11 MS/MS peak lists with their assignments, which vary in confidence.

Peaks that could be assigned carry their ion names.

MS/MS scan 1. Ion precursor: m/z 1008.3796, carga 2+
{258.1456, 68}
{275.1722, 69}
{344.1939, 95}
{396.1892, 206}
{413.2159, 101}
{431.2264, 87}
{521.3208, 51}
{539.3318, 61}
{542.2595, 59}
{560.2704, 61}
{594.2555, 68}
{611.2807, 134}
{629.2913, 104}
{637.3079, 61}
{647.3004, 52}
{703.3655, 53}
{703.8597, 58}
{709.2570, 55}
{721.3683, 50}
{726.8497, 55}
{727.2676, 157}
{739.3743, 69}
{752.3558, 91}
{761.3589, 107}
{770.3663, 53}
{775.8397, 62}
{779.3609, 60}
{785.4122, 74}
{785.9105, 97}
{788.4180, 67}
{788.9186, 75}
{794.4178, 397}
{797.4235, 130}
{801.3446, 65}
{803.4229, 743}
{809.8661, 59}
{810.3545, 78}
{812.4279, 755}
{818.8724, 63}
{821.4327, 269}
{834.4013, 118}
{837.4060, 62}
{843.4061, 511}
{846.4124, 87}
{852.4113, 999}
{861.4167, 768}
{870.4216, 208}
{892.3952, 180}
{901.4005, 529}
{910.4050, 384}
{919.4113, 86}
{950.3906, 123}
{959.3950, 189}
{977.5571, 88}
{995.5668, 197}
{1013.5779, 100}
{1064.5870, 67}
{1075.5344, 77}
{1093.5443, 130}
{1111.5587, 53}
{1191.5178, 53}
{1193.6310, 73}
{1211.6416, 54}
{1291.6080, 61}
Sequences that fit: no peptide assigned
Neutral mass: 2014.745 Da

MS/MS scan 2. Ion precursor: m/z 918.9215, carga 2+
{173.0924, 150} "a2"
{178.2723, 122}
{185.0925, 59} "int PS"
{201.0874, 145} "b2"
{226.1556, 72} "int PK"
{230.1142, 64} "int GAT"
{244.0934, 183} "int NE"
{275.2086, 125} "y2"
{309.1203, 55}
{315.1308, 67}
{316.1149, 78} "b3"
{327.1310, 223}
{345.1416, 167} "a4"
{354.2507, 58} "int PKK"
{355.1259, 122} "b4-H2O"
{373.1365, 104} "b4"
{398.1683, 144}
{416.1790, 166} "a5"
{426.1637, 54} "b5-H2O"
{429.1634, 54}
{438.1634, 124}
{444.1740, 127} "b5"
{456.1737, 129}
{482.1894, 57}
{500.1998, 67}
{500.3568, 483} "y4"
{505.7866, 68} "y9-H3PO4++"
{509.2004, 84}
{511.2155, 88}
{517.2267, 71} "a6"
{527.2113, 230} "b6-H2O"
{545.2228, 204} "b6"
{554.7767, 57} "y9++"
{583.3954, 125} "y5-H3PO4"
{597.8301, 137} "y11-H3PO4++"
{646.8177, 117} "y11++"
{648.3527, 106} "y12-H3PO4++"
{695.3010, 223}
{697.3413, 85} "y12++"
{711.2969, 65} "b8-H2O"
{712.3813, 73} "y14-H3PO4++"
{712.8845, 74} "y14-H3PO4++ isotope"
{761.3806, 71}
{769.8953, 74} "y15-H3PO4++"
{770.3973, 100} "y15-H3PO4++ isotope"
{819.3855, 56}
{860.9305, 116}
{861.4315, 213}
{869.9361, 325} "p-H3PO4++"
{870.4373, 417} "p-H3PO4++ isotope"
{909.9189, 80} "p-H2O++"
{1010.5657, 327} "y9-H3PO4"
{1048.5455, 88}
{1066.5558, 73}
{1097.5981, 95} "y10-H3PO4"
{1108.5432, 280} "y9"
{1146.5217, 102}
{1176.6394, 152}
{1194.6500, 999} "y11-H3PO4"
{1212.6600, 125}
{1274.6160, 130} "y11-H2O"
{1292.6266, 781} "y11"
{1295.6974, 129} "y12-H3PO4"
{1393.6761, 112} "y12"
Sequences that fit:
* AEDGATPSPSNET(ph)PKKK: 95%
Precursor error: -1.0 ppm
Backbone bonds with an ion: 8 of 16
Neutral mass: 1835.828 Da

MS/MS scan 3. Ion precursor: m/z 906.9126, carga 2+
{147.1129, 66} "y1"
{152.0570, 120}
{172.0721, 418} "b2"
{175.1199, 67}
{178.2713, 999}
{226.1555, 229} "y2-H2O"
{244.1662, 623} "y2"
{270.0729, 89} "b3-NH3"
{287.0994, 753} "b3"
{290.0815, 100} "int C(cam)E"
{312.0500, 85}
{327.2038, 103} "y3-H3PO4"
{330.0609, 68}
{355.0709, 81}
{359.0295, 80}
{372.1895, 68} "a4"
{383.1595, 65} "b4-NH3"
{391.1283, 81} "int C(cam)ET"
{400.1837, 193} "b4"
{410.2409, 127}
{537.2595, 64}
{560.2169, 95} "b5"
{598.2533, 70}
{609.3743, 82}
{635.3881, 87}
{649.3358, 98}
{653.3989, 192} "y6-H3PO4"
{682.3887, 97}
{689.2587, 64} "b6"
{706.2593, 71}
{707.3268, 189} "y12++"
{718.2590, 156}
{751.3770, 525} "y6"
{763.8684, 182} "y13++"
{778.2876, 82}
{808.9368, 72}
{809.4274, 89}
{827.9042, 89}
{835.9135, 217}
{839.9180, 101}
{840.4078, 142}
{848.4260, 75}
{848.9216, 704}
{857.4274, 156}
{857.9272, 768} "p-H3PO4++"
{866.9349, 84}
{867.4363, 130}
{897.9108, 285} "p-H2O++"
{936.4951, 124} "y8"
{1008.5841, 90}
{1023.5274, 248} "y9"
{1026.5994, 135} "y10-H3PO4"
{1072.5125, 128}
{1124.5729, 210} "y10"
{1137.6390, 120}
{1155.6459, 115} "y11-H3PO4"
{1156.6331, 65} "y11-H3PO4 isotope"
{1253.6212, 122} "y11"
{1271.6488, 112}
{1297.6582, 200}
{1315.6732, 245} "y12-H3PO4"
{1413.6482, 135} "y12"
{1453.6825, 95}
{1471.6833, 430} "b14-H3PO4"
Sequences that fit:
* NGDIC(cam)ETSGKPKTT(ph)PK: 98%
Precursor error: -1.0 ppm
Backbone bonds with an ion: 10 of 15
Neutral mass: 1811.811 Da

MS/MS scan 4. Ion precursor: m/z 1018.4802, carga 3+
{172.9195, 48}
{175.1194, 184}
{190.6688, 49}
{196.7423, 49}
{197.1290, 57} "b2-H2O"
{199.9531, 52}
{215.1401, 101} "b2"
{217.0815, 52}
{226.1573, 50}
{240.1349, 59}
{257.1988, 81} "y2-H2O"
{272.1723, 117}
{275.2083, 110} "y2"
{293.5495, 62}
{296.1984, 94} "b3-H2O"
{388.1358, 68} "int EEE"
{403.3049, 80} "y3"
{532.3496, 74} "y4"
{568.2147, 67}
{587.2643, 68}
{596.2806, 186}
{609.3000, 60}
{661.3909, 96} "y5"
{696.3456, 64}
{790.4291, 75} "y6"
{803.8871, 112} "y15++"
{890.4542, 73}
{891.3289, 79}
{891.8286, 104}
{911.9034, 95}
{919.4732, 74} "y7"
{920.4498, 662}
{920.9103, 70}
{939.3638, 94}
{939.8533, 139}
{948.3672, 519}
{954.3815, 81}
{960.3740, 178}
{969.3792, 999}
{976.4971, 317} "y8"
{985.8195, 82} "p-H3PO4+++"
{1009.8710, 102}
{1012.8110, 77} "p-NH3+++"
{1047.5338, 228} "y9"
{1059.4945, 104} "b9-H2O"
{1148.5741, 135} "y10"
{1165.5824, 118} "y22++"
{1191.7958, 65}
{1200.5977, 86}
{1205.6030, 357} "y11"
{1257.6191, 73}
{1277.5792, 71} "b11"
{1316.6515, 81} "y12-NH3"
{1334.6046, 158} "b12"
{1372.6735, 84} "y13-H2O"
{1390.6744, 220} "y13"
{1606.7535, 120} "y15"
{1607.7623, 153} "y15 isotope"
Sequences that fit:
* LTVENS(ph)PKQEAGISEGQGTAGEEEEKKK: 95%
Precursor error: -1.6 ppm
Backbone bonds with an ion: 16 of 27
Neutral mass: 3052.419 Da

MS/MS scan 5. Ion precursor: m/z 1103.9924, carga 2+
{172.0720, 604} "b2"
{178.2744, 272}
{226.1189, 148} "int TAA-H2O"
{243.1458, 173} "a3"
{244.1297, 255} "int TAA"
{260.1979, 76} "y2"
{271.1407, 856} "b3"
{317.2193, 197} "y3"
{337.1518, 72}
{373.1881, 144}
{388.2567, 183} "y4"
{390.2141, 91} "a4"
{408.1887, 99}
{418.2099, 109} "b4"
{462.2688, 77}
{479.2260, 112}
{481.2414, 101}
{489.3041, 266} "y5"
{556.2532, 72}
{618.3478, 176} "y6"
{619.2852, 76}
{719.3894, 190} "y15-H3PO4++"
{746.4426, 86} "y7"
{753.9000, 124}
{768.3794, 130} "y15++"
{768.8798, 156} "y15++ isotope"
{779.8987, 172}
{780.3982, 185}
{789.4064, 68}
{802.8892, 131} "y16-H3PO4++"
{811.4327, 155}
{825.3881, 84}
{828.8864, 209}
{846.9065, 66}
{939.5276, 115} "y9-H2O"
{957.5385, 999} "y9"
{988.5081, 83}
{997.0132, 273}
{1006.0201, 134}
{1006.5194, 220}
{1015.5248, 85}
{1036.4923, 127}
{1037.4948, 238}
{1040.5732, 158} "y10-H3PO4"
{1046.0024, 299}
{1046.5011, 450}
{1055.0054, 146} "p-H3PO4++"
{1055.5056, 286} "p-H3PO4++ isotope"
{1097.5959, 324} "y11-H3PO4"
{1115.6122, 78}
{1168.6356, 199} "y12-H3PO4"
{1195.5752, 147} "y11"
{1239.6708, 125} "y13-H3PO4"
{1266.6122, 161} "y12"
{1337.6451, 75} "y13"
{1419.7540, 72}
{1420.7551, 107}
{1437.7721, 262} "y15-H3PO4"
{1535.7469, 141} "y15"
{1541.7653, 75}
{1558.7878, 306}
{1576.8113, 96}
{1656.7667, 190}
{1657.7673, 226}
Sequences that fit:
* GNVFSS(ph)PTAAGT(ph)PNKETAGLK: 95%
Precursor error: -0.3 ppm
Backbone bonds with an ion: 14 of 20
Neutral mass: 2205.970 Da

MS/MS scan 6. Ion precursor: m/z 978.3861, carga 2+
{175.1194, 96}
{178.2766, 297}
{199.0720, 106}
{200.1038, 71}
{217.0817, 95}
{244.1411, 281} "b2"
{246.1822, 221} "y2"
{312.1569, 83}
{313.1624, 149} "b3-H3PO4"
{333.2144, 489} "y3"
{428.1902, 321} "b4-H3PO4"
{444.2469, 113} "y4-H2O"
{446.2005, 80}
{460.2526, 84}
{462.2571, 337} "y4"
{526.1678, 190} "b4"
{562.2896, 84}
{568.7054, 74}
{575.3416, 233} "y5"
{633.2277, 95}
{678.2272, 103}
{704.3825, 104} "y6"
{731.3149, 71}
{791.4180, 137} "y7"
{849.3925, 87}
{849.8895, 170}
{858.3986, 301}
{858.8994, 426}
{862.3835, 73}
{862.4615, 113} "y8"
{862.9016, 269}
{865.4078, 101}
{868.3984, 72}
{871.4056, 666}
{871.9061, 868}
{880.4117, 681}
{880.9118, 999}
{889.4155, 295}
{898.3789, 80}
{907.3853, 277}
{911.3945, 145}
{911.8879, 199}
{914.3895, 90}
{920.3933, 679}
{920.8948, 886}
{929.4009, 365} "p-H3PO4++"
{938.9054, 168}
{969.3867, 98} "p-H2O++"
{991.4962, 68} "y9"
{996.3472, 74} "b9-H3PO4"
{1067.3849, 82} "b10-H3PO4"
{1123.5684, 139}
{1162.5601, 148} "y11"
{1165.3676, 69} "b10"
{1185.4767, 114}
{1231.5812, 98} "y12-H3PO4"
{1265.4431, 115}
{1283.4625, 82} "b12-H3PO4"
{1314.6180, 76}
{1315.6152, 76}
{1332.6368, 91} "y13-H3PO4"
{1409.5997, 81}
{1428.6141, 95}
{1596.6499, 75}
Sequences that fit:
* RSS(ph)DTS(ph)GNEASEIESVK: 60%
* RSS(ph)DT(ph)SGNEASEIESVK: 20%
* RS(ph)SDTS(ph)GNEASEIESVK: 15%
Neutral mass: 1954.758 Da

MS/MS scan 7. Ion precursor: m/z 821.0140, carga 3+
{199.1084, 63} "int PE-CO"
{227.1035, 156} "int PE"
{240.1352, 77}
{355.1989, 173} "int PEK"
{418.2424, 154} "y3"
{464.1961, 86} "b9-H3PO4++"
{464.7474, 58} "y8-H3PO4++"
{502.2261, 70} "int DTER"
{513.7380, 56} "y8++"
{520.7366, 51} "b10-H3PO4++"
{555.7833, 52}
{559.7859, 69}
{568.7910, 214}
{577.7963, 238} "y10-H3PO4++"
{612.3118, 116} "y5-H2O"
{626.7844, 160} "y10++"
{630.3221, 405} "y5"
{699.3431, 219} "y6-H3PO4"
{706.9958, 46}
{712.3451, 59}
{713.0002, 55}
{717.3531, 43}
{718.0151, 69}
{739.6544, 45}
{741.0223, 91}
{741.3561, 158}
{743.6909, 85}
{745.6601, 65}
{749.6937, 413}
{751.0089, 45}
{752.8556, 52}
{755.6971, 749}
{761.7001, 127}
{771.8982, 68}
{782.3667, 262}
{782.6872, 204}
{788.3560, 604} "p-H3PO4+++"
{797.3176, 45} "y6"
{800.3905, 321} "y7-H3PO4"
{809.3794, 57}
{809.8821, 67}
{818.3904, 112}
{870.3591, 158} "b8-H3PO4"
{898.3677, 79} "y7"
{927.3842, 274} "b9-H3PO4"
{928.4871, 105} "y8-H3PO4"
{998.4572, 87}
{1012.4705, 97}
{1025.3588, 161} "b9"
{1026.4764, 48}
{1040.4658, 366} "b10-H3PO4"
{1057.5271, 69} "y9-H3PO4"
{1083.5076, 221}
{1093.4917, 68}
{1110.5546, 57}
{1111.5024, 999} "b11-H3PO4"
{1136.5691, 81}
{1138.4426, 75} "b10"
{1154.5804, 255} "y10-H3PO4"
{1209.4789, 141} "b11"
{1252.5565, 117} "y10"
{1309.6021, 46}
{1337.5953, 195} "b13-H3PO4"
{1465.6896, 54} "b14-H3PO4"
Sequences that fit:
* (ac)-AAS(ph)DTERDGLAPEKTS(ph)PDRDK: 60%
* (ac)-AASDT(ph)ERDGLAPEKTS(ph)PDRDK: 35%
Neutral mass: 2460.020 Da

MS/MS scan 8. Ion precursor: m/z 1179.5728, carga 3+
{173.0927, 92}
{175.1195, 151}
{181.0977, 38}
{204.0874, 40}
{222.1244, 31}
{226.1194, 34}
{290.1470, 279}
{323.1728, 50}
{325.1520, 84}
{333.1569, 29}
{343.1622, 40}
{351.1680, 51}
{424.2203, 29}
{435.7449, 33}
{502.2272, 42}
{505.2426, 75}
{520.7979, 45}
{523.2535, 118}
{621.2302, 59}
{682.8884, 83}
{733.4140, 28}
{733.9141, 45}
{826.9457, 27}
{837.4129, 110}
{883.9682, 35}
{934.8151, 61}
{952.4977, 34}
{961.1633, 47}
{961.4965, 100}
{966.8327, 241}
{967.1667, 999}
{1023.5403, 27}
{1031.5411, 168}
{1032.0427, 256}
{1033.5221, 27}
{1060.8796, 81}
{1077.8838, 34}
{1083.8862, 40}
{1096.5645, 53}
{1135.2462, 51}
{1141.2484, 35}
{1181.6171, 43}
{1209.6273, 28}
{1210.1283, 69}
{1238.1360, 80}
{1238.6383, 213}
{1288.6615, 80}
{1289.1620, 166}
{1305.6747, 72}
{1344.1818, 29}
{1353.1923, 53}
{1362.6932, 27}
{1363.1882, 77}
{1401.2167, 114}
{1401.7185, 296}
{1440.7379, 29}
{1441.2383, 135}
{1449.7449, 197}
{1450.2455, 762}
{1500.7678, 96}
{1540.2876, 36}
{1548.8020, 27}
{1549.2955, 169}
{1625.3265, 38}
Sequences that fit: no reliable match
Neutral mass: 3535.697 Da

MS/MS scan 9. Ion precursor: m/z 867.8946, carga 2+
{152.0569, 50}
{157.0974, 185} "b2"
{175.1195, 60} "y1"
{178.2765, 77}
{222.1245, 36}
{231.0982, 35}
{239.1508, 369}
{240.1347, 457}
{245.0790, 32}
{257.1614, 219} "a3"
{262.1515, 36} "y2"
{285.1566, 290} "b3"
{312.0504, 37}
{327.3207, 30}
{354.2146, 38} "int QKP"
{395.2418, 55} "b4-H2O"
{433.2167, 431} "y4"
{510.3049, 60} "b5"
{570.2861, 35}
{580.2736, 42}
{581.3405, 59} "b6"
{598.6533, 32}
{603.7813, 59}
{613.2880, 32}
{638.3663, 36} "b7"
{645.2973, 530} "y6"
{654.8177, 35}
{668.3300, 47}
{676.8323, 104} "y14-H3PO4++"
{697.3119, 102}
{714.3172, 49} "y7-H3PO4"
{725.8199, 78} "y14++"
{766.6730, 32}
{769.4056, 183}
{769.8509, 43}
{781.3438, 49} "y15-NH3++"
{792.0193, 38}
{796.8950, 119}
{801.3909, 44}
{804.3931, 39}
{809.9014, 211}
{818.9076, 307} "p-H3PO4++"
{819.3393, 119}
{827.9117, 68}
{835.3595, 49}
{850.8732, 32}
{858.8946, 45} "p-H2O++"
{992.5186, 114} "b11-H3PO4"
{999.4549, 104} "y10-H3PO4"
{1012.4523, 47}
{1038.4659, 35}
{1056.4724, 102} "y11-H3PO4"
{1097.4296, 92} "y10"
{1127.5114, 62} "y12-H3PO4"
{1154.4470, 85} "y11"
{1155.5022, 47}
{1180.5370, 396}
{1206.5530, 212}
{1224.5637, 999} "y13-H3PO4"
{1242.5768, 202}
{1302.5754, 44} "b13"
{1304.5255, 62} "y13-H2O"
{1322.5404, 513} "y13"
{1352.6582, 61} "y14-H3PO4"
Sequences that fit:
* GVQKPAGPSTS(ph)PDGNSR: 95%
Precursor error: +0.7 ppm
Backbone bonds with an ion: 10 of 16
Neutral mass: 1733.775 Da

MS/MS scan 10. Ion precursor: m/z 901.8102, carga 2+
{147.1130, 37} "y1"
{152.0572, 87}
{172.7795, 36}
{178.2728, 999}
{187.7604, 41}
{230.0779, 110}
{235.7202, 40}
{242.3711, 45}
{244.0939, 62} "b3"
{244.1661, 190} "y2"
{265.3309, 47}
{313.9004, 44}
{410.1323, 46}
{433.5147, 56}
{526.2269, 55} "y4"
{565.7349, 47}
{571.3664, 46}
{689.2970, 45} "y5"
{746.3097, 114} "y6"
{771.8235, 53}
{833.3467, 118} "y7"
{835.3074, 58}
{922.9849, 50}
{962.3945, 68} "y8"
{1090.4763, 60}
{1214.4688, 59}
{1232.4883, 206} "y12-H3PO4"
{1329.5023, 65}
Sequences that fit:
* GADNDGS(ph)GSESGYTT(ph)PK: 35%
* GADNDGSGS(ph)ESGYTT(ph)PK: 20%
* GADNDGS(ph)GSESGY(ph)TTPK: 10%
* GADNDGS(ph)GSESGYT(ph)TPK: 10%
Neutral mass: 1801.606 Da

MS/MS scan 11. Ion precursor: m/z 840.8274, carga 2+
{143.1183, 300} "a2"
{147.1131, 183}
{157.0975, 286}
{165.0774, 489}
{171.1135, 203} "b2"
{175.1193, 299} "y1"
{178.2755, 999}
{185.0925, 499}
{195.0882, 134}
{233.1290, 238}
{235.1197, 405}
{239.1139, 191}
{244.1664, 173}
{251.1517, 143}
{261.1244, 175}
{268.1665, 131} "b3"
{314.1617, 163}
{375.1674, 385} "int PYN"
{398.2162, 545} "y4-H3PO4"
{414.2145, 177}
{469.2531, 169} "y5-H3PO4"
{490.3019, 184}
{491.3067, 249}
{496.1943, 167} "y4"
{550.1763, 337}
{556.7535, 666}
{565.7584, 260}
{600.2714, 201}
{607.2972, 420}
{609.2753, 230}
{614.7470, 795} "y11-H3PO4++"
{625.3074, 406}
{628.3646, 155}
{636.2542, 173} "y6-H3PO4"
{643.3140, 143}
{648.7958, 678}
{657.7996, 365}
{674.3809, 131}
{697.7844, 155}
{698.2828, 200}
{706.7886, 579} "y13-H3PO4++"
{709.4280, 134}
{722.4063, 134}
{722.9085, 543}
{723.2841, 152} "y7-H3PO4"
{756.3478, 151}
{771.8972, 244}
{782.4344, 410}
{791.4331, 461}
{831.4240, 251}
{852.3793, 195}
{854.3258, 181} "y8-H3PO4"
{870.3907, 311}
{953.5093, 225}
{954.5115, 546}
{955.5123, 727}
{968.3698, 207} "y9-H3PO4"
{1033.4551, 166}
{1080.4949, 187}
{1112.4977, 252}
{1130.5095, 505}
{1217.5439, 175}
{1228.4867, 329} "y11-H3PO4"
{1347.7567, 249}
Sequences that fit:
* GLPSPYNMSS(ph)APGS(ph)R: 75%
* GLPSPYNMS(ph)SAPGS(ph)R: 25%
Neutral mass: 1679.640 Da

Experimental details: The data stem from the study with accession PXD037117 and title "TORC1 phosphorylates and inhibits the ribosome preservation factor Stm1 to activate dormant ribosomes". The study's record names Saccharomyces cerevisiae and Homo sapiens. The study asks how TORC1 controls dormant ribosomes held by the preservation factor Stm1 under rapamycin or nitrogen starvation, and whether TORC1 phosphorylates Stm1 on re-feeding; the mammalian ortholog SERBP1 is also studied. Spectra were acquired on Orbitrap Fusion Lumos.